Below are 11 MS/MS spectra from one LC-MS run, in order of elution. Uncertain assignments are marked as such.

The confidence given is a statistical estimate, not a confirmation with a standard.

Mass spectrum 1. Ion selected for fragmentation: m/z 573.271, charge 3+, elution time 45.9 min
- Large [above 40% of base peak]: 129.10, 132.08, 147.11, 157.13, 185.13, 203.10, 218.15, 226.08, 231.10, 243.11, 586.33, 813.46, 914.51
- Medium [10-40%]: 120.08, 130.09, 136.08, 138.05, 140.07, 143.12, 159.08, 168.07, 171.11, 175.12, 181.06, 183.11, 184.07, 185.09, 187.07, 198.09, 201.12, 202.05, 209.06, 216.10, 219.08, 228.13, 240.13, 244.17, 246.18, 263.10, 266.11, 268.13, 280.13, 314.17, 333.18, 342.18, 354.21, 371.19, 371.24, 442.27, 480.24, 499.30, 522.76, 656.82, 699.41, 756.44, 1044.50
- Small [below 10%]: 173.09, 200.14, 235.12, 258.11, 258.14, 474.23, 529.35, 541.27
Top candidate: NQVAM[+15.9949]NPH[+15.9949]NTVFDAK
Chance of being right: 50%
Lower-ranked matches: NQVAM[+15.9949]NP[+15.9949]HNTVFDAK, 20%
Observed mass: 1716.791 Da
Peaks accounted for (best match): 120.08 is F immonium | 129.10 is y1-H2O | 130.09 is y1-NH3 | 147.11 is y1 | 200.14 is y2-H2O | 201.12 is y2-NH3 | 218.15 is y2 | 226.08 is b2-NH3 | 243.11 is b2 | 333.18 is y3 | 342.18 is b3 | 474.23 is y8^2+ | 480.24 is y4 | 522.76 is y9^2+ | 1044.50 is y9

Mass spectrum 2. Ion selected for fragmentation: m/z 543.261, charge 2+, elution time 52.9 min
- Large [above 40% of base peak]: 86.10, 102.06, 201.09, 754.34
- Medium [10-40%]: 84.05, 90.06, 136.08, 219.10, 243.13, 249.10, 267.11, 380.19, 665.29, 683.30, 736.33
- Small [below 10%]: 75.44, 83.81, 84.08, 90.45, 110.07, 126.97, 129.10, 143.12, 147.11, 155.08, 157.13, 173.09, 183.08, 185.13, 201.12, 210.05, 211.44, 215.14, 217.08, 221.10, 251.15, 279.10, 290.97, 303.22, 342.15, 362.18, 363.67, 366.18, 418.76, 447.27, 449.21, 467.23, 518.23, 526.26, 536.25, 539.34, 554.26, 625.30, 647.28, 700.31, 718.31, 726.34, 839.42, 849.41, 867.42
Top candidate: EHLSSEALEA
Chance of being right: 99%
Modified residues: none; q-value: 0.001; Observed mass: 1084.507 Da; Residues the ladder does not order: E1-H2
Peaks accounted for: 84.05 is E-H2O immonium | 86.10 is L/I immonium | 90.06 is y1 | 102.06 is a1 | 110.07 is H immonium | 157.13 is int AL-CO | 185.13 is int AL | 201.09 is y2-H2O | 215.14 is int LE-CO | 219.10 is y2 | 243.13 is int LE | 249.10 is b2-H2O | 251.15 is int HL | 267.11 is b2 | 342.15 is b6^2+ | 362.18 is b3-H2O | 380.19 is b3 | 449.21 is b4-H2O | 467.23 is b4 | 536.25 is b5-H2O | 554.26 is b5 | 665.29 is b6-H2O | 683.30 is b6 | 726.34 is a7 | 736.33 is b7-H2O | 754.34 is b7 | 849.41 is b8-H2O | 867.42 is b8

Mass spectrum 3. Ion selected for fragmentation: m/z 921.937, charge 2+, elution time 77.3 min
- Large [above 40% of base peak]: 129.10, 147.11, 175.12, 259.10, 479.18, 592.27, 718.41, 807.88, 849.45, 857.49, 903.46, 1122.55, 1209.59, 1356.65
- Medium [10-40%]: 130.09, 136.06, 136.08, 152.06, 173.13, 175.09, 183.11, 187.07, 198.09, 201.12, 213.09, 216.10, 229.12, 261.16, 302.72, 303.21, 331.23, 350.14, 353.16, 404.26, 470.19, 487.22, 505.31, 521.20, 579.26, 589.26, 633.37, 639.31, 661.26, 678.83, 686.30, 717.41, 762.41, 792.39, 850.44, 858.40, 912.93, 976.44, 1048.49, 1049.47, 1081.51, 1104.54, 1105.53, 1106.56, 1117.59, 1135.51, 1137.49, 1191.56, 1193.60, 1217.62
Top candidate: LDSGNFSW[+15.9949]ASEQTTRK
Chance of being right: 75%
Observed mass: 1841.859 Da
Peaks accounted for: 129.10 is y1-H2O | 130.09 is y1-NH3 | 147.11 is y1 | 201.12 is a2 | 229.12 is b2 | 259.10 is int SGN | 303.21 is y2 | 404.26 is y3 | 470.19 is b5-NH3 | 487.22 is b5 | 505.31 is y4 | 633.37 is y5 | 678.83 is y11^2+ | 762.41 is y6 | 807.88 is y14^2+ | 849.45 is y7 | 903.46 is y8-NH3 | 912.93 is precursor-H2O^2+ | 1104.54 is y9-H2O | 1105.53 is y9-NH3 | 1122.55 is y9 | 1191.56 is y10-H2O | 1209.59 is y10 | 1356.65 is y11

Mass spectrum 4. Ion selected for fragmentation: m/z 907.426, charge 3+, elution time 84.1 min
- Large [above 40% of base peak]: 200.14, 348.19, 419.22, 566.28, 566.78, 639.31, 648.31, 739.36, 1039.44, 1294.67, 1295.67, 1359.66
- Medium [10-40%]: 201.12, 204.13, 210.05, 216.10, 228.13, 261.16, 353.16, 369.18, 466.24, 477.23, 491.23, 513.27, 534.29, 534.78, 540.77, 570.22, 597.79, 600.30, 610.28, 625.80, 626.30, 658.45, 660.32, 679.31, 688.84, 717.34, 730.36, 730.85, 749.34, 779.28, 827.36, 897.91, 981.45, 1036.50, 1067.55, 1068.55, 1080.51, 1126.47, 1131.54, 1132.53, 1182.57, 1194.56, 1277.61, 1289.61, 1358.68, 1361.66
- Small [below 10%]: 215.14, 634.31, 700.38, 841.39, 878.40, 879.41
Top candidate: TNHIGHTGYVNTVTVSPDGSLC[+47.9847]ASGGK
Chance of being right: 90%
Modified residues: trioxidation on C22; Observed mass: 2719.256 Da; Residues the ladder does not order: T1-N2, G5-H6, T7-Y9, V13-V15, P17-D18, G19-L21, G26-K27
Peaks accounted for: 201.12 is int TV | 204.13 is y2 | 216.10 is b2 | 261.16 is y3 | 348.19 is y4 | 353.16 is b3 | 419.22 is y5 | 466.24 is b4 | 491.23 is b9^2+ | 540.77 is b10^2+ | 570.22 is y6 | 597.79 is b11^2+ | 639.31 is b12-H2O^2+ | 648.31 is b12^2+ | 660.32 is b6 | 688.84 is b13-H2O^2+ | 739.36 is b14-H2O^2+ | 827.36 is y9 | 981.45 is b9 | 1039.44 is y11 | 1080.51 is b10 | 1126.47 is y12 | 1194.56 is b11 | 1277.61 is b12-H2O

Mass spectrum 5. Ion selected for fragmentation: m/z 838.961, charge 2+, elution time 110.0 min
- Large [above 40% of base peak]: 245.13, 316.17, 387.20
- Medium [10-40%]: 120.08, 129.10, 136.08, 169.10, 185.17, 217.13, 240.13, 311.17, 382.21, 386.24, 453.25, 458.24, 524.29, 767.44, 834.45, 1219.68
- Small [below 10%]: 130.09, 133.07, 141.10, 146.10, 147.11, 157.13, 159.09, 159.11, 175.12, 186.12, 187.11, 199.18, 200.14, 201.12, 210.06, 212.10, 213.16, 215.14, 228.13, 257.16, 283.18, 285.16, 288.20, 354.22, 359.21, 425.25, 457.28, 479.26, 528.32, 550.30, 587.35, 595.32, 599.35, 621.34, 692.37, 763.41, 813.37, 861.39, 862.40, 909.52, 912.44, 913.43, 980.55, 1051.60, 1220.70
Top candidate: [+26.0157]-FAAAAPAAAAAPAAAAPAAK
Chance of being right: 90%
Modified residues: an acetaldehyde adduct on the N-terminus; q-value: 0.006; Observed mass: 1675.907 Da; Residues the ladder does not order: F1-A2, P6-A7, P12-A13, P17-A19
Peaks accounted for: 120.08 is F immonium | 129.10 is y1-H2O | 130.09 is y1-NH3 | 141.10 is int AP-CO | 146.10 is a1 | 147.11 is y1 | 169.10 is int AP | 200.14 is y2-H2O | 201.12 is y2-NH3 | 217.13 is a2 | 240.13 is int AAP | 245.13 is b2 | 285.16 is int AAAA | 311.17 is int AAAP | 316.17 is b3 | 359.21 is a4 | 382.21 is int PAAAA | 386.24 is y4 | 387.20 is b4 | 453.25 is int PAAAAA | 457.28 is y5 | 458.24 is b5 | 479.26 is int PAAAAP | 528.32 is y6 | 599.35 is y7 | 767.44 is y9 | 909.52 is y11 | 980.55 is y12 | 1051.60 is y13 | 1219.68 is y15

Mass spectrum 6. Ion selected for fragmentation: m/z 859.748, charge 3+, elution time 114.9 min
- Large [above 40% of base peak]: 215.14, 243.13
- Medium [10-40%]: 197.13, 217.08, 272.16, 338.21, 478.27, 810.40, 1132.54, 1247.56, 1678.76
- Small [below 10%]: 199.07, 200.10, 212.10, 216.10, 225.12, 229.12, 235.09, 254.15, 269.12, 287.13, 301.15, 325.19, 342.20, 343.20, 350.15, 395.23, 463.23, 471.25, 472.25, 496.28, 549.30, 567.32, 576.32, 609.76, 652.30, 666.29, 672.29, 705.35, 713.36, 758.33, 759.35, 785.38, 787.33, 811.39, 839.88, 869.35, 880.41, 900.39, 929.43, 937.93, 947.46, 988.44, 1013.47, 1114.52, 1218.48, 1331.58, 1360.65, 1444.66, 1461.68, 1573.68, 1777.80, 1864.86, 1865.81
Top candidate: EILGTAQSVGC[+57.0215]TIDGQHPHDIIES
Chance of being right: 90%
Modified residues: carbamidomethylation on C11; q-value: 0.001; Observed mass: 2576.222 Da; Residues the ladder does not order: E1-I2, L3-S8, G10-C11, G15-Q16, H19-I22, E23-S24
Peaks accounted for: 200.10 is int AQ | 215.14 is a2 | 216.10 is int QS | 217.08 is y2-H2O | 225.12 is b2-H2O | 229.12 is int ID | 235.09 is y2 | 243.13 is b2 | 254.15 is int LGT-H2O | 269.12 is int AQS-H2O | 272.16 is int LGT | 287.13 is int AQS | 301.15 is int TAQ | 338.21 is b3-H2O | 342.20 is int DII | 350.15 is int PHD | 395.23 is b4-H2O | 463.23 is int PHDI | 496.28 is b5-H2O | 567.32 is b6-H2O | 576.32 is int PHDII | 713.36 is y6 | 810.40 is y7 | 839.88 is y15^2+ | 880.41 is y16-H2O^2+ | 929.43 is y8-H2O | 947.46 is y8 | 988.44 is y18-NH3^2+ | 1114.52 is y10-H2O | 1132.54 is y10 | 1247.56 is y11 | 1360.65 is y12 | 1444.66 is y13-NH3 | 1461.68 is y13 | 1678.76 is y15 | 1777.80 is y16 | 1864.86 is b18

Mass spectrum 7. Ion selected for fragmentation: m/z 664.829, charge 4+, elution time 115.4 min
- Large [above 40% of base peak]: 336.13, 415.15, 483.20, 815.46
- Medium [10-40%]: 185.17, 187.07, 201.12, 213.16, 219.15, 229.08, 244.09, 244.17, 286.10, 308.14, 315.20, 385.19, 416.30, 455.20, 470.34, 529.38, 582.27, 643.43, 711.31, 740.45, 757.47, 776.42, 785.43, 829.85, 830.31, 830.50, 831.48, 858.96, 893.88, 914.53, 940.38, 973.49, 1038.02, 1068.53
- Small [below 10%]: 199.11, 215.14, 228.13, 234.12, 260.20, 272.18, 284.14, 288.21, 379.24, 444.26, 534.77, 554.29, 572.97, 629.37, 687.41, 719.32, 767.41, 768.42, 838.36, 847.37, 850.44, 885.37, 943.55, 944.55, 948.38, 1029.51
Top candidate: TN[-17.0265]HFVEGGDFGNREDQINNLLRK
Chance of being right: 70%
Observed mass: 2655.287 Da
Peaks accounted for: 187.07 is int EG | 228.13 is int IN | 244.09 is int DQ | 308.14 is a3 | 336.13 is b3 | 379.24 is y6^2+ | 416.30 is y3 | 455.20 is a4 | 483.20 is b4 | 529.38 is y4 | 572.97 is y14^3+ | 582.27 is b5 | 643.43 is y5 | 711.31 is b6 | 740.45 is y6-NH3 | 757.47 is y6 | 776.42 is y13-H2O^2+ | 785.43 is y13^2+ | 829.85 is b15^2+ | 850.44 is y14-NH3^2+ | 858.96 is y14^2+ | 885.37 is b16-NH3^2+ | 893.88 is b16^2+ | 940.38 is b9 | 973.49 is y17^2+ | 1029.51 is y18-NH3^2+ | 1038.02 is y18^2+

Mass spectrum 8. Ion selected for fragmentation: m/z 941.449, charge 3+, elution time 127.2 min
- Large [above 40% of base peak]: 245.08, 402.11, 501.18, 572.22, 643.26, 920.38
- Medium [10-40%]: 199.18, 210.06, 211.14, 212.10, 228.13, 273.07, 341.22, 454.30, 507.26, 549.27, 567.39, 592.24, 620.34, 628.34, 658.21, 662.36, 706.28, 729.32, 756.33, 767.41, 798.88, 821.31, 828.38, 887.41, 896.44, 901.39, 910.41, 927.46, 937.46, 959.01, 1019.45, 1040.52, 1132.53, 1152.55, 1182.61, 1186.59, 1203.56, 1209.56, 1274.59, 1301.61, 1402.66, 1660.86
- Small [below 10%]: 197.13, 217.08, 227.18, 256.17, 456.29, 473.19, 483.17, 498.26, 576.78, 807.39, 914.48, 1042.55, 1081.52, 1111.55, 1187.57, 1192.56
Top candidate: HTGPGVLSM[+15.9949]ANAGPNTN[+0.9840]GSQFFLC[+57.0215]TVK
Chance of being right: 95%
Modified residues: oxidation on M9, deamidation on N17 and carbamidomethylation on C24; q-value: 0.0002; Observed mass: 2821.325 Da; Residues the ladder does not order: H1-V6, S8-M9, A10-N11, P14-N15, G18-S19, C24-K27
Peaks accounted for: 212.10 is int GPG | 507.26 is y4 | 549.27 is b6 | 576.78 is b12^2+ | 620.34 is y5 | 662.36 is b7 | 767.41 is y6 | 798.88 is y14-NH3^2+ | 807.39 is y14^2+ | 896.44 is b9 | 914.48 is y7 | 1019.45 is b21-H2O^2+ | 1042.55 is y8 | 1081.52 is b11 | 1111.55 is y9-H2O | 1152.55 is b12 | 1186.59 is y10 | 1192.56 is b13-NH3 | 1209.56 is b13 | 1301.61 is y11 | 1402.66 is y12

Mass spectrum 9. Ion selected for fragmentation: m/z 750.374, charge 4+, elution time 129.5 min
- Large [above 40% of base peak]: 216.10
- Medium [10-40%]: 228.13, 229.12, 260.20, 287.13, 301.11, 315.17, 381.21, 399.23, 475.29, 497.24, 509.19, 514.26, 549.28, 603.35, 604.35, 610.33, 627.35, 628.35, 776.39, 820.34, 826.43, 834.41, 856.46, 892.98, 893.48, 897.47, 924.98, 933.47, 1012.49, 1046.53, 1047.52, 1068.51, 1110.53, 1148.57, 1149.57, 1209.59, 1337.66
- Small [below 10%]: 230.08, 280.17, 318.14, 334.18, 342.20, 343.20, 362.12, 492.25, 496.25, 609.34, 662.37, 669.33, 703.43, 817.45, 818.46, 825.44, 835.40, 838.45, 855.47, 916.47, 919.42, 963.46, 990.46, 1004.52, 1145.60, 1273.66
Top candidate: SQVFSTAADNQPTVTIQVFEGERPM[+15.9949]TK isolated at M+1
Chance of being right: 75%
Lower-ranked matches: SQVFSTAADNQPTVTIQVFEGERP[+15.9949]MTK isolated at M+1, 10%
Observed mass: 2997.467 Da (M+1 peak)
Peaks accounted for (best match): 216.10 is b2 | 301.11 is int ADN | 315.17 is b3 | 334.18 is int VFS | 399.23 is int PTVT | 492.25 is y4 | 669.33 is y11^2+ | 776.39 is y13^2+ | 834.41 is y7 | 892.98 is y16-CH4SO^2+ | 893.48 is y16-CH4SO^2+ iso1 | 916.47 is y16-NH3^2+ | 924.98 is y16^2+ | 963.46 is y8 | 1046.53 is y9-CH4SO | 1110.53 is y9 | 1145.60 is y10-CH4SO | 1209.59 is y10 | 1273.66 is y11-CH4SO | 1337.66 is y11

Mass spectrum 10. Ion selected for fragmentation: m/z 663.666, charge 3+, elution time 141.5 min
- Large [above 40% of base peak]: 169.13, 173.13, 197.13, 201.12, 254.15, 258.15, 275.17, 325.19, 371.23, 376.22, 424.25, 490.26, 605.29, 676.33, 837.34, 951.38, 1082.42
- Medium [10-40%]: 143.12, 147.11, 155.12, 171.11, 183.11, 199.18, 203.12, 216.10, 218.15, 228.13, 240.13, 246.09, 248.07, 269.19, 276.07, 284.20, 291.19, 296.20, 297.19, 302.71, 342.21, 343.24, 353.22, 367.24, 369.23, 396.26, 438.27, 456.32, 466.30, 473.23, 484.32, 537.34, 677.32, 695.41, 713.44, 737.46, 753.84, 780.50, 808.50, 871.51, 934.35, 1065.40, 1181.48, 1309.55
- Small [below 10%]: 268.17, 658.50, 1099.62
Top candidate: ISLGLPVGAVMN[+0.9840]C[+57.0215]ADNTGAK
Chance of being right: 55%
Observed mass: 1987.976 Da
Peaks accounted for: 143.12 is int LG-CO | 147.11 is y1 | 169.13 is int PV-CO | 171.11 is int LG | 173.13 is a2 | 183.11 is b2-H2O | 197.13 is int PV | 201.12 is b2 | 216.10 is int NT | 218.15 is y2 | 228.13 is int VGA | 248.07 is int N[+0.9840]C[+57.0215]-CO | 254.15 is int PVG | 258.15 is y3-NH3 | 268.17 is int GLP | 275.17 is y3 | 276.07 is int N[+0.9840]C[+57.0215] | 284.20 is int LGL | 296.20 is b3-H2O | 325.19 is int PVGA | 353.22 is b4-H2O | 367.24 is int GLPV | 371.23 is b4 | 376.22 is y4 | 424.25 is int PVGAV | 456.32 is a5 | 466.30 is b5-H2O | 473.23 is y5-NH3 | 484.32 is b5 | 490.26 is y5 | 605.29 is y6 | 676.33 is y7 | 737.46 is b8 | 951.38 is y9 | 1065.40 is y10-NH3 | 1082.42 is y10 | 1309.55 is y13

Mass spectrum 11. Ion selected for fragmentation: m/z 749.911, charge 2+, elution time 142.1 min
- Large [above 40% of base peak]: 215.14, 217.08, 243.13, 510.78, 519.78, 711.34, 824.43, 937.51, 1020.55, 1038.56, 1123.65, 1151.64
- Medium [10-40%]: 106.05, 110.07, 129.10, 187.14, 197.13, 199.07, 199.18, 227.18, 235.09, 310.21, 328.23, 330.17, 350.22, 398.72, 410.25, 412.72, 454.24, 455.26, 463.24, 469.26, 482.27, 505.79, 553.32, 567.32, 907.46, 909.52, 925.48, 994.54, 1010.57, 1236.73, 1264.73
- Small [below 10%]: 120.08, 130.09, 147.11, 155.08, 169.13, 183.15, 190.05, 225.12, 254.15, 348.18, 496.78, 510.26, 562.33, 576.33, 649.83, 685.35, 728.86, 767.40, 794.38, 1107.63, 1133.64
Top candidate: GPVREGDILTLLES
Chance of being right: 99%
Modified residues: none; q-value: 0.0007; Observed mass: 1497.807 Da; Residues the ladder does not order: G1-P2, E5-D7
Peaks accounted for: 106.05 is y1 | 155.08 is b2 | 169.13 is int PV-CO | 187.14 is int LT-CO | 197.13 is int PV | 199.18 is int IL-CO | 215.14 is int LT | 217.08 is y2-H2O | 225.12 is int LE-H2O | 227.18 is int IL | 235.09 is y2 | 243.13 is int LE | 254.15 is b3 | 310.21 is int ILT-H2O | 328.23 is int ILT | 330.17 is y3-H2O | 348.18 is y3 | 410.25 is b4 | 412.72 is b8^2+ | 469.26 is b9^2+ | 510.78 is b10-H2O^2+ | 519.78 is b10^2+ | 567.32 is b11-H2O^2+ | 576.33 is b11^2+ | 711.34 is b7 | 824.43 is b8 | 909.52 is a9 | 937.51 is b9 | 1010.57 is a10 | 1020.55 is b10-H2O | 1038.56 is b10 | 1123.65 is a11 | 1133.64 is b11-H2O | 1151.64 is b11 | 1236.73 is a12 | 1264.73 is b12

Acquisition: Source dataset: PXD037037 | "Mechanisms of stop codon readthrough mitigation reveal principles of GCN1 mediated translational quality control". Organisms in this study: Caenorhabditis elegans and Homo sapiens. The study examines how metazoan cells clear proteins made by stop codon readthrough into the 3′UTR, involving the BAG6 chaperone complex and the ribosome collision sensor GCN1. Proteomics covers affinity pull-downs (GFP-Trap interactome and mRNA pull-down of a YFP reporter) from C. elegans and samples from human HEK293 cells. The digest was prepared with trypsin. Fragmentation by HCD; spectra measured on Q Exactive HF.